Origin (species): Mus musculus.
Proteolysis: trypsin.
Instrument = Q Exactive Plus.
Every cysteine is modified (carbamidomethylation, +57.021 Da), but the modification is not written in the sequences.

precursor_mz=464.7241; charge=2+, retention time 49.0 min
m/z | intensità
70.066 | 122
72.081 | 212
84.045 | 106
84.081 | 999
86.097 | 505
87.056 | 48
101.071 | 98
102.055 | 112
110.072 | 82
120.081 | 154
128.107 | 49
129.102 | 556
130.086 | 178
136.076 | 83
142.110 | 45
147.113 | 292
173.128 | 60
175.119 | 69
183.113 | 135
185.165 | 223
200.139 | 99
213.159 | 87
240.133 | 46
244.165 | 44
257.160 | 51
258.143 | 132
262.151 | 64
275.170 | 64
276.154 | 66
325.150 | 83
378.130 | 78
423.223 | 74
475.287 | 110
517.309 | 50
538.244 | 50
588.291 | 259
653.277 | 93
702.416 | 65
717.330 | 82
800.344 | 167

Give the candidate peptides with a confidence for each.
KFDDFQ(deam)K
Confidence: probable

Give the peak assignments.
Imm-K-NH3 (84.081); y1-H2O (129.102); y1 (147.113); y1-NH3 (130.086); y6 (800.344); Imm-F (120.081); y2-H2O (258.143); y5 (653.277); y3 (423.223); y2 (276.154); y4 (538.244)

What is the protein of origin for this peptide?
Spectrin alpha chain, non-erythrocytic 1 (Sptan1, P16546), residues 1132 to 1138.

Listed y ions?
y1, y2, y3, y4, y5 and y6.